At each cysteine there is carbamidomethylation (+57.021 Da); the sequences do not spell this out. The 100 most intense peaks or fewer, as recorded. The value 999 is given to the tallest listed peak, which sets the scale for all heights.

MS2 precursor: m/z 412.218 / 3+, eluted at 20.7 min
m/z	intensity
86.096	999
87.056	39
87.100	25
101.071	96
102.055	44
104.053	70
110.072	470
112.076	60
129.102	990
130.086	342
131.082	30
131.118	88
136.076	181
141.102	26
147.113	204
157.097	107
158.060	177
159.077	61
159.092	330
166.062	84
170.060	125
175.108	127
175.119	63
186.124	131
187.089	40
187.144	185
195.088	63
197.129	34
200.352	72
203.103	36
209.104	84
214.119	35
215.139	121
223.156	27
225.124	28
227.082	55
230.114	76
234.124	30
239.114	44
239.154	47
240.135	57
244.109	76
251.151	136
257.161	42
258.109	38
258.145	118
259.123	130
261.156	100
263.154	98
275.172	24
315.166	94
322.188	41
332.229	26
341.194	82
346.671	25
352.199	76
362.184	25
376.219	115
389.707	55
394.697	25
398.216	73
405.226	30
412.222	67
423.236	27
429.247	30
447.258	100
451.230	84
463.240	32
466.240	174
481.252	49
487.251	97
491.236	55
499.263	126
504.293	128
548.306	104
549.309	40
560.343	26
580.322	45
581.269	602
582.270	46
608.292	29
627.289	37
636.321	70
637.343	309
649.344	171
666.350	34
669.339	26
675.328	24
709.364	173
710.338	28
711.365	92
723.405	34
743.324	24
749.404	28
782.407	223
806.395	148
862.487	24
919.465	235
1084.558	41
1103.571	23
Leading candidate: TTIHAYTATQK (prob. 99%)
PTMs: none | Chemical formula: C54H87N15O18 | Monoisotopic mass: 1233.6354 Da | Share of listed intensity explained: 45% | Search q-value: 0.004 | Observed mass: 1233.632 Da | Order not shown by the fragments: none
Ion assignments:
147.11,y1
275.17,y2
376.22,y3
447.26,y4
548.31,y5
711.37,y6
782.41,y7
919.47,y8
203.10,b2
394.70,b7(2+)
129.10,y1-H2O
130.09,y1-NH3
257.16,y2-H2O
258.15,y2-NH3
429.25,y4-H2O
451.23,y8-H2O(2+)
669.34,b6-H2O
175.11,a2
412.22,precursor(3+)
322.19,internal-IHA
352.20,internal-TIH
423.24,internal-TIHA
86.10,imm L/I
101.07,imm Q
110.07,imm H
136.08,imm Y
87.10,imm L/I M+1
549.31,y5 M+1

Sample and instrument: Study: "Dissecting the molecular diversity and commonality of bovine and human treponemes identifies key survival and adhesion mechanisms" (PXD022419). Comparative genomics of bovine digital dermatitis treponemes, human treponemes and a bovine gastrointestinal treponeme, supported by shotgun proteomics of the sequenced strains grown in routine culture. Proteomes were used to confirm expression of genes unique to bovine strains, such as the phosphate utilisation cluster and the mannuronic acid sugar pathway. Sample conditions: organism: Treponema phagedenis; material: cell pellet. The protease here was trypsin. Mass spectrometer: Q Exactive.